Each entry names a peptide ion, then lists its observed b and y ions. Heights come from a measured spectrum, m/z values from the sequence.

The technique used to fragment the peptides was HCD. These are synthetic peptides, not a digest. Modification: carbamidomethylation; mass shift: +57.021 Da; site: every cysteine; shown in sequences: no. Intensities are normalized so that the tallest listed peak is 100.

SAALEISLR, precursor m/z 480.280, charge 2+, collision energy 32
m/z 617.36, abundance 100, id y5
m/z 159.08, abundance 65, id b2
m/z 801.48, abundance 61, id y7
m/z 730.45, abundance 55, id y6
m/z 488.32, abundance 54, id y4
m/z 230.11, abundance 51, id b3
m/z 375.24, abundance 22, id y3
m/z 175.12, abundance 11, id y1
m/z 343.20, abundance 4, id b4
m/z 288.20, abundance 4, id y2
m/z 365.73, abundance 2, id y6(2+)
m/z 472.24, abundance 2, id b5
m/z 872.52, abundance 2, id y8

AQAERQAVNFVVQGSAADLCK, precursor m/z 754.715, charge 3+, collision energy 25
m/z 755.38, abundance 100, id b7
m/z 558.28, abundance 36, id b10(2+)
m/z 821.38, abundance 29, id y8
m/z 1048.51, abundance 24, id y10
m/z 754.38, abundance 21, id y14(2+)
m/z 949.44, abundance 16, id y9
m/z 484.75, abundance 14, id b9(2+)
m/z 607.82, abundance 14, id b11(2+)
m/z 764.36, abundance 7, id y7
m/z 1214.63, abundance 7, id b11
m/z 968.49, abundance 7, id b9
m/z 854.45, abundance 6, id b8
m/z 1115.56, abundance 6, id b10
m/z 677.33, abundance 5, id y6
m/z 1313.70, abundance 5, id b12
m/z 606.29, abundance 5, id y5
m/z 657.35, abundance 5, id b12(2+)
m/z 524.76, abundance 5, id y10(2+)
m/z 535.25, abundance 4, id y4
m/z 307.14, abundance 4, id y2
m/z 475.22, abundance 3, id y9(2+)
m/z 420.23, abundance 3, id y3
m/z 200.10, abundance 2, id b2
m/z 427.73, abundance 2, id b8(2+)
m/z 1147.58, abundance 2, id y11
m/z 749.89, abundance 2, id b14(2+)
m/z 147.11, abundance 2, id y1
m/z 721.38, abundance 2, id b13(2+)
m/z 1032.02, abundance 2, id y19(2+)
m/z 1058.52, abundance 1, id b20(2+)
m/z 684.34, abundance 1, id b6

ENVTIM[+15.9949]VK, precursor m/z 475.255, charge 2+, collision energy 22
m/z 607.35, abundance 100, id y5
m/z 506.30, abundance 51, id y4
m/z 393.22, abundance 44, id y3
m/z 706.42, abundance 31, id y6
m/z 244.09, abundance 24, id b2
m/z 353.71, abundance 11, id y6(2+)
m/z 147.11, abundance 9, id y1
m/z 246.18, abundance 9, id y2
m/z 343.16, abundance 7, id b3
m/z 304.18, abundance 5, id y5(2+)
m/z 444.21, abundance 2, id b4
m/z 410.73, abundance 2, id y7(2+)
m/z 820.46, abundance 1, id y7

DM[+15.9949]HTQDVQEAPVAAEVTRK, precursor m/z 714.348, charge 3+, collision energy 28
m/z 970.57, abundance 100, id y9
m/z 485.79, abundance 84, id y9(2+)
m/z 550.72, abundance 44, id b9(2+)
m/z 774.45, abundance 36, id y7
m/z 1171.47, abundance 33, id b10
m/z 703.41, abundance 26, id y6
m/z 843.33, abundance 26, id b7
m/z 486.20, abundance 19, id b8(2+)
m/z 586.24, abundance 16, id b10(2+)
m/z 521.31, abundance 16, id y10(2+)
m/z 873.52, abundance 15, id y8
m/z 632.37, abundance 14, id y5
m/z 684.30, abundance 11, id b12(2+)
m/z 1100.43, abundance 11, id b9
m/z 939.99, abundance 11, id y17(2+)
m/z 503.33, abundance 11, id y4
m/z 634.76, abundance 11, id b11(2+)
m/z 719.82, abundance 9, id b13(2+)
m/z 971.39, abundance 9, id b8
m/z 871.46, abundance 6, id y16(2+)
m/z 744.26, abundance 6, id b6
m/z 1041.61, abundance 6, id y10
m/z 387.73, abundance 5, id y7(2+)
m/z 422.17, abundance 5, id b7(2+)
m/z 820.93, abundance 5, id y15(2+)
m/z 501.18, abundance 4, id b4
m/z 404.26, abundance 4, id y3
m/z 147.11, abundance 4, id y1